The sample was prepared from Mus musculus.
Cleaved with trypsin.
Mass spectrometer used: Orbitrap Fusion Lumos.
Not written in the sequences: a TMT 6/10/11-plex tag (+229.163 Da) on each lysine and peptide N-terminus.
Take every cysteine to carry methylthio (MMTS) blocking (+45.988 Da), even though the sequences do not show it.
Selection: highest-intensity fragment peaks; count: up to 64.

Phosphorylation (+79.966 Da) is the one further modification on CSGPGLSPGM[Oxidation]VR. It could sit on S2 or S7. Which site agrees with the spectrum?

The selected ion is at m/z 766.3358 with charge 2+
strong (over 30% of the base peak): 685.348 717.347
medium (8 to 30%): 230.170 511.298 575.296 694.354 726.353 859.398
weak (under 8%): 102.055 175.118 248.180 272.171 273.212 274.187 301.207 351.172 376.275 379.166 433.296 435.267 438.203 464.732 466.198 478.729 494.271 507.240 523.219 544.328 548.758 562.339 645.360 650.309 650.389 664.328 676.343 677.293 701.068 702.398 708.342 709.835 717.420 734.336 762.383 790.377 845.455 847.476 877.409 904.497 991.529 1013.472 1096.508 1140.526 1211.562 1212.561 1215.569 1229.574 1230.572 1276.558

The site is S7, that is, CSGPGLS[Phospho]PGM[Oxidation]VR. Fits S7, not S2: b2 at 466.198, b3 at 523.219 and b5 at 677.293.

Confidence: 0.99
Peaks accounted for:
- precursor-H3PO4^2, 717.347
- b7-H3PO4, 859.398
- y5-CH4SO, 511.298
- whole tag, 230.170
- y5, 575.296
- precursor-CH4SO^2, 734.336
- y1, 175.118
- b5, 677.293
- b3, 523.219
- b2, 466.198
- b1, 379.166
- a6, 762.383
- b6, 790.377
- a1, 351.172
- y2, 274.187
- b9-H3PO4, 1013.472
- a2, 438.203